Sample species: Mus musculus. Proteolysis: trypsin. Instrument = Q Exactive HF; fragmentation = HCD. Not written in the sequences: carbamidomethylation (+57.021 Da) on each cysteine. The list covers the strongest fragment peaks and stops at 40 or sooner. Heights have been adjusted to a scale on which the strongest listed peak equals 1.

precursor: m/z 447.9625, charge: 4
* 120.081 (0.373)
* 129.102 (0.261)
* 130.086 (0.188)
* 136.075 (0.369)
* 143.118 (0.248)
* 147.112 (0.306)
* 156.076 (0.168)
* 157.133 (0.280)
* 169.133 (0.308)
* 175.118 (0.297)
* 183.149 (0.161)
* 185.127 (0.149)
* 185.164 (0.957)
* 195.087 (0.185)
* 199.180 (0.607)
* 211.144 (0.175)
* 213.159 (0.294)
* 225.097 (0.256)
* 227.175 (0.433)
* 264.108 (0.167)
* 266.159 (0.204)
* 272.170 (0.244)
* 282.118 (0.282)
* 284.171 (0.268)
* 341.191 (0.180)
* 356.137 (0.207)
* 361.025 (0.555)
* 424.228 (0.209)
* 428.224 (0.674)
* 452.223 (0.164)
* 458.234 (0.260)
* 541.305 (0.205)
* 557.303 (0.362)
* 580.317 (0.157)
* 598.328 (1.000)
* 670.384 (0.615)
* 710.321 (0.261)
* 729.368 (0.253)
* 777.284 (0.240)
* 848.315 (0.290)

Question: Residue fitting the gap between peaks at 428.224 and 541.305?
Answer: Peak-to-peak difference 113.081; matches leucine or isoleucine (L/I), residue mass 113.084.

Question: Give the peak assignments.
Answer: 129.10: y1-H2O; 130.09: y1-NH3; 136.08: immonium Y; 147.11: y1; 185.16: a2; 213.16: b2; 264.11: internal SGH-H2O; 266.16: y2-H2O; 282.12: internal SGH; 284.17: y2; 341.19: y3; 356.14: internal MSH; 428.22: y4; 541.31: y5; 580.32: y6-H2O; 598.33: y6; 729.37: y7

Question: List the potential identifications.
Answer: VLMSHYEEAMGLSGHK - 99%

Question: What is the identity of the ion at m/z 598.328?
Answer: The identity of the m/z 598.328 peak is y6: the last 6 residues (GLSGHK), charge 1+.

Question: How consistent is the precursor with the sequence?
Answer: The m/z calculates to 447.9656, so the error is -7.0 ppm.

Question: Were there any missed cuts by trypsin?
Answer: It has none.

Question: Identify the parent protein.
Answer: NFATC2-interacting protein (Nfatc2ip, O09130), residues 366 to 381.